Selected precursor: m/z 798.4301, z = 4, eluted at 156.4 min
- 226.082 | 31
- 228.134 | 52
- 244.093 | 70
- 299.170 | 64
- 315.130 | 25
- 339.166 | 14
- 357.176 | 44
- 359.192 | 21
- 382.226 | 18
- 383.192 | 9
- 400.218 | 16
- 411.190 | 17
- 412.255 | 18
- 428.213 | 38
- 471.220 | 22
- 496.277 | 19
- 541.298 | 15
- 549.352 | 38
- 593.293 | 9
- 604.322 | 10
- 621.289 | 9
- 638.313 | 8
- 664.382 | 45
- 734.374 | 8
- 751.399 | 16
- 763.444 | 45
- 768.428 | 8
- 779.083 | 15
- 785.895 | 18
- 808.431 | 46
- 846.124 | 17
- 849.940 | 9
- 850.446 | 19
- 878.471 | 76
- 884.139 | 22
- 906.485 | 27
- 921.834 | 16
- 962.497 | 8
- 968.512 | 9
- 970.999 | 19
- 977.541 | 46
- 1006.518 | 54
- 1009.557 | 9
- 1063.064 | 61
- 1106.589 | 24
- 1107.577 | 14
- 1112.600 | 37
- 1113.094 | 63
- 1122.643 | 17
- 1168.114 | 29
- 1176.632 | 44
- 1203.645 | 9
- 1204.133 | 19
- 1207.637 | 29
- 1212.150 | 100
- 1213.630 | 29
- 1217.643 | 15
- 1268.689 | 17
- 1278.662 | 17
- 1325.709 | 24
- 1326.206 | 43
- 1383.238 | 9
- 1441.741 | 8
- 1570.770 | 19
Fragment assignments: int NE-H2O (226.082); int LN (228.134); int NE (244.093); b3 (299.170); int ANE (315.130); int NEL-H2O (339.166); int NEL (357.176); y6++ (382.226); a4 (400.218); b4-NH3 (411.190); int LNIA (412.255); b4 (428.213); int NELN (471.220); b5 (541.298); y4 (549.352); y10++ (604.322); b6-NH3 (638.313); y5 (664.382); b7-NH3 (751.399); y6 (763.444); b7 (768.428); y13++ (785.895); y21+++ (808.431); y22+++ (846.124); y14++ (849.940); y7 (878.471); y23+++ (884.139); y15++ (906.485); y24+++ (921.834); y16-NH3++ (962.497); y16++ (970.999); y8 (977.541); y17++ (1006.518); y18++ (1063.064); y9 (1106.589); b20++ (1107.577); y19++ (1112.600); y19++ isotope (1113.094); y20-NH3++ (1168.114); y20++ (1176.632); y21-NH3++ (1203.645); y10 (1207.637); y21++ (1212.150); y22++ (1268.689); y11 (1278.662); y23++ (1325.709); y23++ isotope (1326.206); y12 (1441.741); y13 (1570.770)
What it could be:
#1 LANELNIAQVLAELKEYATEVDVDFVRK - 0.99
Modified residues: none
Elemental formula: C143H232N36O46
Precursor error: -0.3 ppm
Cleavages seen: 22 of 27
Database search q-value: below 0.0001
Species: Nematostella vectensis
Precursor neutral mass: 3189.691 Da

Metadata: organism=Nematostella vectensis. The proteins underwent trypsin digestion. Fragmentation: HCD; instrument: Q Exactive.